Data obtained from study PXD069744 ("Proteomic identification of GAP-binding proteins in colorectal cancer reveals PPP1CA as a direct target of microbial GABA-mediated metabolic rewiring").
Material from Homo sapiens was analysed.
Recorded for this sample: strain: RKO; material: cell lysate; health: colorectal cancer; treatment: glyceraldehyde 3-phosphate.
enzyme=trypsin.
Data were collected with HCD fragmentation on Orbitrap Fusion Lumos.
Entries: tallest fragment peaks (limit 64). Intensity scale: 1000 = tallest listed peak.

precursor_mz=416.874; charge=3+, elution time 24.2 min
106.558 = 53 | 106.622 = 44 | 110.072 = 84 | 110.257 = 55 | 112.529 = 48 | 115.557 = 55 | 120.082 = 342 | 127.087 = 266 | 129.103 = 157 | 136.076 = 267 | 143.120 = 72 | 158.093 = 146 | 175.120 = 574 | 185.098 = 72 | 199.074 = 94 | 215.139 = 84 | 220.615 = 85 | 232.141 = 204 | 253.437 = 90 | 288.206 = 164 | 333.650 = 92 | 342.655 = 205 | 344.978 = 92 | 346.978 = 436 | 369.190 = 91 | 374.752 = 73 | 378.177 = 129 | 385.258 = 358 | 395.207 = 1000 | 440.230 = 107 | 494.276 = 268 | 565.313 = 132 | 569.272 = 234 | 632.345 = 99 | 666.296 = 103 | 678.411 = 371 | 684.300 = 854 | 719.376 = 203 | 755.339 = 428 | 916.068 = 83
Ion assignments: {"175.120": "y1", "232.141": "y2", "395.207": "y3", "494.276": "y4", "565.313": "y5", "369.190": "b3", "185.098": "b3^2+", "440.230": "b4", "220.615": "b4^2+", "569.272": "b5", "684.300": "b6", "342.655": "b6^2+", "755.339": "b7", "158.093": "y1-NH3", "378.177": "y3-NH3", "666.296": "b6-H2O", "333.650": "b6-H2O^2+", "136.076": "imm(Y)"}
Candidate sequences:
- PRDAEDAVYGR	secure, 99%
Molecular formula: C52H81N17O19 | Theoretical neutral mass: 1247.5895 Da | Intensity explained: 60% | Protein match: Serine/arginine-rich splicing factor 1 (SRSF1, Q07955) | Residues: 64-74 | Precursor neutral mass: 1247.600 Da | Cleavage: one end was not made by the enzyme | Residues the ladder does not order: P1-D3